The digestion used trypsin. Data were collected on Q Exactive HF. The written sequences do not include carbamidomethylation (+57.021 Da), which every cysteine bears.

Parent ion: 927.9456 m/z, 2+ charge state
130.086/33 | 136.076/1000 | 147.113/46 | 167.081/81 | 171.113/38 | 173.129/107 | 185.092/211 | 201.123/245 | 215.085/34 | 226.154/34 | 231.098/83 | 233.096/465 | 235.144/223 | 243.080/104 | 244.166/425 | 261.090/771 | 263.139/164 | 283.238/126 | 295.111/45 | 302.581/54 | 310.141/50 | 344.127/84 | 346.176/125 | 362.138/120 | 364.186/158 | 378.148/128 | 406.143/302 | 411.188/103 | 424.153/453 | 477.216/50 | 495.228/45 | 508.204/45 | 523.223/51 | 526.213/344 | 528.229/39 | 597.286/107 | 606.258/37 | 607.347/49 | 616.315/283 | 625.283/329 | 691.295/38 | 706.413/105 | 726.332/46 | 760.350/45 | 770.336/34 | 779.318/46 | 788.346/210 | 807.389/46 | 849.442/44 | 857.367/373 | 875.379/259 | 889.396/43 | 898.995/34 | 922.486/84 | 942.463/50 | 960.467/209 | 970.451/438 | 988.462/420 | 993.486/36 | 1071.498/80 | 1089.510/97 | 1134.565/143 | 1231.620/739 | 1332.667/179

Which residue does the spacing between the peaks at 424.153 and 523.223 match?
The match is valine (V): gap 99.070, residue mass 99.068.

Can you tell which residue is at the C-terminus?
K, lysine.

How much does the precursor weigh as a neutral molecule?
Neutral mass: 1853.877 Da; formula: (m/z − 1.00728) × 2.

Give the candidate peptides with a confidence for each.
EMYVTPPDTDVYSIPK
Confidence in the match: 99%
Also possible: n/a

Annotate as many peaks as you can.
130.086 = y1-NH3, 136.076 = imm(Y), 147.113 = y1, 173.129 = internal VT-CO, 201.123 = internal VT, 226.154 = y2-H2O, 233.096 = a2, 235.144 = internal YV-CO, 243.080 = b2-H2O, 244.166 = y2, 261.090 = b2, 263.139 = internal YV, 295.111 = internal MY, 310.141 = internal PPD, 346.176 = internal YVT-H2O, 364.186 = internal YVT, 406.143 = b3-H2O, 411.188 = internal TPPD, 424.153 = b3, 495.228 = a4, 523.223 = b4, 526.213 = internal PPDTD, 528.229 = internal PDTDV, 606.258 = b5-H2O, 607.347 = y5, 616.315 = y11 2+, 625.283 = internal PPDTDV, 691.295 = internal PDTDVY, 706.413 = y6, 922.486 = y8, 1134.565 = y10, 1231.620 = y11, 1332.667 = y12